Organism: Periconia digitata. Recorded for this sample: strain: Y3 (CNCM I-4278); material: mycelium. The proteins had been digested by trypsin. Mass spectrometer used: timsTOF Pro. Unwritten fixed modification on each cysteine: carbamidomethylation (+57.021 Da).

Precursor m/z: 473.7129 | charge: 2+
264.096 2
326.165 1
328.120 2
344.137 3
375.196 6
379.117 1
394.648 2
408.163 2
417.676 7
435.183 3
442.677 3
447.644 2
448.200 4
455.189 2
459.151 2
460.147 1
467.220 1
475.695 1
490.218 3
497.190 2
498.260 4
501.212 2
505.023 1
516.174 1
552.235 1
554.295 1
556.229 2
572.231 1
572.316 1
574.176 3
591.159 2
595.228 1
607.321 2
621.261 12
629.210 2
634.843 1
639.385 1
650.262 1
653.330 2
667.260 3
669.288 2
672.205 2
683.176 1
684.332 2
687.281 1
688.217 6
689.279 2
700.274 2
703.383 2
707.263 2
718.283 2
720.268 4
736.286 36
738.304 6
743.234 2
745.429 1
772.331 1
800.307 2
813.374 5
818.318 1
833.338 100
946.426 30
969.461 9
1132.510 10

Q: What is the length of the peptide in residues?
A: Residues: 9.

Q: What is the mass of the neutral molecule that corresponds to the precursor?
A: With 1.00728 as the proton mass, (m/z − 1.00728) × 2 = 945.411 Da.

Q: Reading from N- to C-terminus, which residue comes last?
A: Lysine [K].

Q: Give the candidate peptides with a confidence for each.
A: LPDMDGGNK
ID confidence: 0.99

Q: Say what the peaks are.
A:
326.165 b3
375.196 y4
408.163 y8-18^2+
459.151 int PDMD
490.218 y5
516.174 int PDMDG
572.231 b5
621.261 y6
718.283 y7-18
736.286 y7
800.307 b8
833.338 y8
946.426 precursor

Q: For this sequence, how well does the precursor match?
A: The calculated m/z is 473.7186, so the error is -12.0 ppm.

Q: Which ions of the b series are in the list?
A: b3, b5 and b8.